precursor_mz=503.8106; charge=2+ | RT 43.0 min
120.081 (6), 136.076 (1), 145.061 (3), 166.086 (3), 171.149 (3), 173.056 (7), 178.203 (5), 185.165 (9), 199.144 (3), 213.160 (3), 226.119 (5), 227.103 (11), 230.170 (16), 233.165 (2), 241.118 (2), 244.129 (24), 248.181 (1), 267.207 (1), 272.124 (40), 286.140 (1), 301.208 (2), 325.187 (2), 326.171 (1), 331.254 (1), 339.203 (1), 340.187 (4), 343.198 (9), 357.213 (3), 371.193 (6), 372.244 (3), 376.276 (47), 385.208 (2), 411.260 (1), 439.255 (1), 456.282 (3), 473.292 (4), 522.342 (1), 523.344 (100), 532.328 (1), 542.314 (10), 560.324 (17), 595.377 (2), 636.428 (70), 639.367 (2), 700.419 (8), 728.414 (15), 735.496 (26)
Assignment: DGVVLFK[+229.1629]
Estimated probability: 95%
Formula: C45[13C]4H80N9[15N]O12
Calculated monoisotopic mass: 1005.6062 Da
Backbone bonds with an ion: 5 of 6
Fragment annotation:
y1	376.276
y2	523.344
y3	636.428
y4	735.496
b2	173.056
b3	272.124
b4	371.193
a2	145.061
a3	244.129
a4	343.198
internal-VV-CO	171.149
internal-VL-CO	185.165
internal-VV	199.144
internal-VL	213.160
imm(F)	120.081
tag ion	230.170

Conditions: Sample organism: Mus musculus. The sample was digested using trypsin. Which instrument and fragmentation? Orbitrap Fusion Lumos and HCD.